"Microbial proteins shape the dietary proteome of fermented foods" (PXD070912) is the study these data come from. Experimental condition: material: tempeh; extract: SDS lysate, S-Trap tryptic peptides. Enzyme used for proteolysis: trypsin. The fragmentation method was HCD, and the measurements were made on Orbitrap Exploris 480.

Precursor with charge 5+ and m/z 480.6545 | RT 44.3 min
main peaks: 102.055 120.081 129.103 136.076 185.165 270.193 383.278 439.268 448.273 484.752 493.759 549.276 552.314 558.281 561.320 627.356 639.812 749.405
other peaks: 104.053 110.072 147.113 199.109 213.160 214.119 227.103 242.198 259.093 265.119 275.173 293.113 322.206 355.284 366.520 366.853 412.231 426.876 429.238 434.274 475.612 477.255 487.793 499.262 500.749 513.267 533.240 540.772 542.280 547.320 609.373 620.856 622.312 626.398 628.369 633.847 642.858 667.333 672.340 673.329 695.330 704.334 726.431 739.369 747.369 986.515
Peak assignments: 102.055 is imm E, 104.053 is imm M, 110.072 is imm H, 129.103 is y1-H2O+, 136.076 is imm Y, 147.113 is y1+, 199.109 is internal TP, 227.103 is internal PE, 242.198 is a2+, 259.093 is internal EE, 265.119 is internal EY-CO, 270.193 is b2+, 275.173 is y2+, 293.113 is internal EY, 355.284 is a3+, 383.278 is b3+, 412.231 is y3+, 426.876 is y10+++, 429.238 is y7++, 439.268 is b8-H2O++, 448.273 is b8++, 484.752 is y8-H2O++, 487.793 is b9-H2O++, 493.759 is y8++, 499.262 is y4+, 513.267 is internal PEKGT, 549.276 is y9-H2O++, 552.314 is b10-H2O++, 558.281 is y9++, 561.320 is b10++, 609.373 is b5+, 627.356 is y5+, 633.847 is b11-H2O++, 639.812 is y10++, 642.858 is b11++, 695.330 is y11-H2O++, 704.334 is y11++, 726.431 is y6+, 986.515 is y8+
Candidate: RLLPEKGTPEYEEMVKSHQK (confident, 99%)
Molecular formula: C105H171N29O33S
Share of listed intensity explained: 74%
Cleavages seen: 15 of 19
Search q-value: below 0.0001
Measured neutral mass: 2398.236 Da